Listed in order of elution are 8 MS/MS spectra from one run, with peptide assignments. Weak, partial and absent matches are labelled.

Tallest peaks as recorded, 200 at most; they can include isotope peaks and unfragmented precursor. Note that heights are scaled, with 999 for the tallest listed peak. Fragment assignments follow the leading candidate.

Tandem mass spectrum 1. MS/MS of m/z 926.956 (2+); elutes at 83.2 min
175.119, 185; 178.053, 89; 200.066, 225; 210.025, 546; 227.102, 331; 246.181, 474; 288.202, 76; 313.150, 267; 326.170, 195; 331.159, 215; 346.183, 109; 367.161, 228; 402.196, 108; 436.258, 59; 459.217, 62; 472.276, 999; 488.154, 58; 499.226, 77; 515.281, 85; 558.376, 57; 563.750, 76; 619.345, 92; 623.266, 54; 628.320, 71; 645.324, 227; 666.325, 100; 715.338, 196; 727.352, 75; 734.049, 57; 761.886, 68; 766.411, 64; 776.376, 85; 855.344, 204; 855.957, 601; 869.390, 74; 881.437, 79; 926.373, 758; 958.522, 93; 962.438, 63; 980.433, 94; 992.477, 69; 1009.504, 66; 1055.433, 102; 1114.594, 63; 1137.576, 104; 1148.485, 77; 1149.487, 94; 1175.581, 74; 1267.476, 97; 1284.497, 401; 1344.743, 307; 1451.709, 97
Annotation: y2 +VK (246.181), y4 +PE (472.276), y5 +F (619.345), y6 +F (766.411), y7 +D (881.437), y8 +Q (1009.504), y9 +K (1137.576), y12 +GEQ (1451.709), y13^2+ +A (761.886), b3 +(carb)-SSL (331.159), b4 +A (402.196), b5 +G (459.217), y8-17 (992.477), b2-18 (200.066), b3-18 (313.150), int(PEV) (326.170)
Top candidate: (carb)-SSLAGEQKQDFFPEVK (fairly confident)
Chemical formula: C82H125N21O28 | Calculated monoisotopic mass: 1851.9003 Da | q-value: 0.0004 | Source protein: Fibrinogen alpha chain (LOC106578169, A0A1S3N9Y0)

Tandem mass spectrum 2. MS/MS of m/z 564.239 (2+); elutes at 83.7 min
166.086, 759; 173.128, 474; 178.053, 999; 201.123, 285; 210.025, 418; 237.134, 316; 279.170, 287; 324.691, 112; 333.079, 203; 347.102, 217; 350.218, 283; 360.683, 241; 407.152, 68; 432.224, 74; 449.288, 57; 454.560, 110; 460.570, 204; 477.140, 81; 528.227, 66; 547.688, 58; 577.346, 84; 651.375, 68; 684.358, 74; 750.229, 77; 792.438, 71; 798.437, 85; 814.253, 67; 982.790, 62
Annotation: y1 +F (166.086), y2 +L (279.170), b3 +GEC(cam) (347.102), b7 (750.229), int(C(cam)NSD) (477.140)
Top candidate: GEC(cam)NSDSVLF (fairly confident)
Chemical formula: C46H70N12O19S | Calculated monoisotopic mass: 1126.4601 Da | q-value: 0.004 | Source protein: Hemopexin (hpxb, A0A1S3MVQ2)

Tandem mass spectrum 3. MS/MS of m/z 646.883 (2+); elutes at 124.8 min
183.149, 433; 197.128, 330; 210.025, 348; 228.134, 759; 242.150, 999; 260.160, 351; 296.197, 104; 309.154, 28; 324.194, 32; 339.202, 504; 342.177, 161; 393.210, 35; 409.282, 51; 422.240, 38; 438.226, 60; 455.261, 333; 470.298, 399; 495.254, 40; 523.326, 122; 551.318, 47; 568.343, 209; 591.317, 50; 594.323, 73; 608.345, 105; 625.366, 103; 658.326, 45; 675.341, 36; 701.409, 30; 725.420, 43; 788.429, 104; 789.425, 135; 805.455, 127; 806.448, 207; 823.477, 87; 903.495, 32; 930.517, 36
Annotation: y2 +QI (260.160), y4 +PI (470.298), y7 +GPT (725.420), b2 +IN (228.134), b4 +LN (455.261), b5 +L (568.343), b6 +G (625.366), y2-18 (242.150), b3-17 (324.194), b5-17 (551.318), b6-17 (608.345), b8-18 (805.455), b9-17 (903.495), int(PIQ) (339.202), int(NLN) (342.177)
Top candidate: INLNLGPTPIQI (confident)
Chemical formula: C59H101N15O17 | Calculated monoisotopic mass: 1291.7500 Da | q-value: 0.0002

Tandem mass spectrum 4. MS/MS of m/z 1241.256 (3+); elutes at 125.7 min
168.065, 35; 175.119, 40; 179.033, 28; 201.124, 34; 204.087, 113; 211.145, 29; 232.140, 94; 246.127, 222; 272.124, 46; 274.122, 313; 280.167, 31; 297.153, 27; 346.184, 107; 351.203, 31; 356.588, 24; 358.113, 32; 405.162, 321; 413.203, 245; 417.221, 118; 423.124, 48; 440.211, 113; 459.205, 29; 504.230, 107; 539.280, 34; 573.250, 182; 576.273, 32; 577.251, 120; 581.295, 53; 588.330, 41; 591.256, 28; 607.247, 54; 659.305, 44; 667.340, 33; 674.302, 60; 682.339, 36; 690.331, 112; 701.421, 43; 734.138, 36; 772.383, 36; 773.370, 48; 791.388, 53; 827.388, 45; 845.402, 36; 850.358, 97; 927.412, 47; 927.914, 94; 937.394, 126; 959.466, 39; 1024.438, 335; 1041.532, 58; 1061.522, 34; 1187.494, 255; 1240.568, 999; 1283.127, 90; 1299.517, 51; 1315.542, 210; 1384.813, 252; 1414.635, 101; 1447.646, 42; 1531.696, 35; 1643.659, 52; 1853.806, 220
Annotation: y1 +R (175.119), y2 +G (232.140), y3 +N (346.184), y4 +A (417.221), y5 +C(cam) (577.251), y7 +C(cam)L (850.358), y8 +S (937.394), y9 +S (1024.438), y10 +Y (1187.494), y11 +Q (1315.542), y12 +V (1414.635), y14 +ND (1643.659), y16 +PL (1853.806), y16^2+ (927.412), b2 +C(cam)I (274.122), b3 +M (405.162), b4 +V (504.230), b5 +S (591.256), b6 +V (690.331), b7 +T (791.388), b9 +PA (959.466), b5-18 (573.250), b7-18 (773.370), a2 (246.127), int(VT) (201.124), int(PL) (211.145), int(AP(ox)S) (272.124), int(PLND) (440.211), int(LC(cam)AN) (459.205), int(PLNDV) (539.280), int(PLNDVQ) (667.340), y16^2+ iso1 (927.914)
Top candidate: C(cam)IMVSVTPAP(ox)SLDYTLTPLNDVQYSSC(cam)LC(cam)ANGR with an M+3 precursor (fairly confident); or C(cam)IMVSVTP(ox)APSLDYTLTPLNDVQYSSC(cam)LC(cam)ANGR with an M+3 precursor (doubtful)
Too few site-determining ions to place the modification firmly.
Chemical formula: C157H252N42O54S4 | Calculated monoisotopic mass: 3717.7147 Da | Source protein: Alpha-2-macroglobulin (LOC106612537, A0ABM3FAY5)

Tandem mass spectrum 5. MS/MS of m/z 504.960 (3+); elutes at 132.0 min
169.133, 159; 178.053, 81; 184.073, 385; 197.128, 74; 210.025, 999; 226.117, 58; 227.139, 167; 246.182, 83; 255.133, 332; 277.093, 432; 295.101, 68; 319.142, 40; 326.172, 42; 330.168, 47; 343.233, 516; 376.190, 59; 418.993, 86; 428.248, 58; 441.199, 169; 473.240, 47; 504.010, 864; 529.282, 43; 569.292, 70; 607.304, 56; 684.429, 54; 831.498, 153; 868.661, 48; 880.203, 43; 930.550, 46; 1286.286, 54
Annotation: y2 +VK (246.182), y3 +P (343.233), y6 +DLL (684.429), y7 +F (831.498), b2 +(+26)-LD (255.133), b3 +A (326.172), b4 +D (441.199), b5 +K (569.292), b9^2+ (529.282), a2 (227.139), int(IFD) (376.190), int(ADKI) (428.248)
Top candidate: (+26)-LDADKIFDLLPVK (fairly confident)
Calculated monoisotopic mass: 1511.8599 Da | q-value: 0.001

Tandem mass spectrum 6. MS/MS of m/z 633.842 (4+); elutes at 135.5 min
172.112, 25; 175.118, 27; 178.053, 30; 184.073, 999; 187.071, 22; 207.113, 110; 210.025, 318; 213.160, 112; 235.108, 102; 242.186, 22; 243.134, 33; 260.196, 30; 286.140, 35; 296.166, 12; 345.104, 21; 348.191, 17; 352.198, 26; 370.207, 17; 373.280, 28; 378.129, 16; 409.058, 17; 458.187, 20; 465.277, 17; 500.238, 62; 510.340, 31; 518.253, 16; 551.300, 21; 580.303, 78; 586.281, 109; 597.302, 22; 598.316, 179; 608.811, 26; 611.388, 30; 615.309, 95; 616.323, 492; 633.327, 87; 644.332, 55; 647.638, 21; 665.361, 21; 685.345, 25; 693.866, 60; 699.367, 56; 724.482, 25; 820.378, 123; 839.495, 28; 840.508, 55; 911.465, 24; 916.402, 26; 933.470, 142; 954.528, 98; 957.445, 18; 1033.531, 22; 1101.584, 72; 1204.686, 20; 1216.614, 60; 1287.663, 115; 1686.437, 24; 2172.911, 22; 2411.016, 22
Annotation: y2 +LK (260.196), y3 +L (373.280), y4 +H (510.340), y5 +T (611.388), y6 +L (724.482), y7 +D (839.495), y8 +D (954.528), y9 +F (1101.584), y9^2+ (551.300), y10 +D (1216.614), y10^2+ (608.811), y11 +A (1287.663), y11^2+ (644.332), y12^2+ +V (693.866), b2 +SF (235.108), b3 +L (348.191), b7 (820.378), b8 +L (933.470), y2-18 (242.186), y12-17^2+ (685.345), a2 (207.113), int(VAD) (286.140), int(NDD) (345.104), int(LTH) (352.198), int(DFD) (378.129), int(NDDL) (458.187)
Top candidate: SFLKNDDLVIVADFDDLTHLLK with an M+1 precursor (confident)
Chemical formula: C116H183N27O36 | Calculated monoisotopic mass: 2530.3319 Da | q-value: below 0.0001 | Source protein: Meprin A subunit (mep1a.2, A0A1S3MAL5)

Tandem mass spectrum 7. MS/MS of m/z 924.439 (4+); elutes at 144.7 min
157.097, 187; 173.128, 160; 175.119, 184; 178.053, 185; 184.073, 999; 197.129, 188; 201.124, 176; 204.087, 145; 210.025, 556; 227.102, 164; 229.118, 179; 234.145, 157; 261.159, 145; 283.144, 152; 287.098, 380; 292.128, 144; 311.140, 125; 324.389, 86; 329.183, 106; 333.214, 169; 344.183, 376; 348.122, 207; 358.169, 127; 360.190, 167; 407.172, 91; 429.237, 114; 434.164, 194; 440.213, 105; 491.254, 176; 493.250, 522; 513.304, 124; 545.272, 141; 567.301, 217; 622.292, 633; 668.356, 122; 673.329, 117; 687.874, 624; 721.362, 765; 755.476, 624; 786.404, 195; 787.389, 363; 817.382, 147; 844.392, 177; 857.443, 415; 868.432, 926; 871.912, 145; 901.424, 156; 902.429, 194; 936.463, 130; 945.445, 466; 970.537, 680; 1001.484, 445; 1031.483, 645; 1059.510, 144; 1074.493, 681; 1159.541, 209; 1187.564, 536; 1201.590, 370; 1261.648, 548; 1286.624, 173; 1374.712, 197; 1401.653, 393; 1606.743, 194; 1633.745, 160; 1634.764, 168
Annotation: nothing assigned
Top candidate: not identified

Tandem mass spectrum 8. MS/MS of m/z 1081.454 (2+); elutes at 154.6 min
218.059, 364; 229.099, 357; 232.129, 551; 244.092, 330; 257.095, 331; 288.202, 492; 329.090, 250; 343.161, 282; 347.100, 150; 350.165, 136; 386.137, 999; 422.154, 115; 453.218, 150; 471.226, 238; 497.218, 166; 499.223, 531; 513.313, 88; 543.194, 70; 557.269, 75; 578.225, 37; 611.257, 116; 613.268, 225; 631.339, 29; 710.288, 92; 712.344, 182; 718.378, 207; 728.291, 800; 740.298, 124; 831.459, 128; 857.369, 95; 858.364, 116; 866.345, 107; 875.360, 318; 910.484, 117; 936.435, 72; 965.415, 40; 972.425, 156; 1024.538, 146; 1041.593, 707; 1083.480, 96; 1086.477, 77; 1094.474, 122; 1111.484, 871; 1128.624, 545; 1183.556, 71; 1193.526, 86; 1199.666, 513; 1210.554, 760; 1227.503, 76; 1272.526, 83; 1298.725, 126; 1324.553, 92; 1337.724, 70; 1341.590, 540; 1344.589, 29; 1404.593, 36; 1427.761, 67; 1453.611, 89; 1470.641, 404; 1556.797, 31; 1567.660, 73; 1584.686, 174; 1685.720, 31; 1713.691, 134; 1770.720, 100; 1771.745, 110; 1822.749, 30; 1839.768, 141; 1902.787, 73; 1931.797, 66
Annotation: y2 +VN (232.129), y5 +EGC(cam) (578.225), b2 +C(pyrocam)L (257.095), b3 +E (386.137), b4 +I (499.223), b5 +N (613.268), b6 +D (728.291), b7 +F (875.360), b9 +VH (1111.484), b10 +V (1210.554), b11 +M (1341.590), b12 +E (1470.641), b13 +N (1584.686), b14^2+ +E (857.369), b15 +G (1770.720), b6-18 (710.288), b9-17 (1094.474), b10-17 (1193.526), b11-17 (1324.553), b12-17 (1453.611), b13-17 (1567.660), a2 (229.099), a4 (471.226), int(GC(cam)) (218.059), int(EN) (244.092), int(EGC(cam)-18) (329.090), int(IND) (343.161), int(EGC(cam)) (347.100), int(HVME) (497.218)
Top candidate: C(pyrocam)LEINDFVHVMENEGC(cam)VN (leaning)

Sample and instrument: The sample analysed here came from Salmo salar. Conditions of this sample: material: blood plasma. The peptides come from proteins digested with trypsin. Mass spectrometer used: Q Exactive.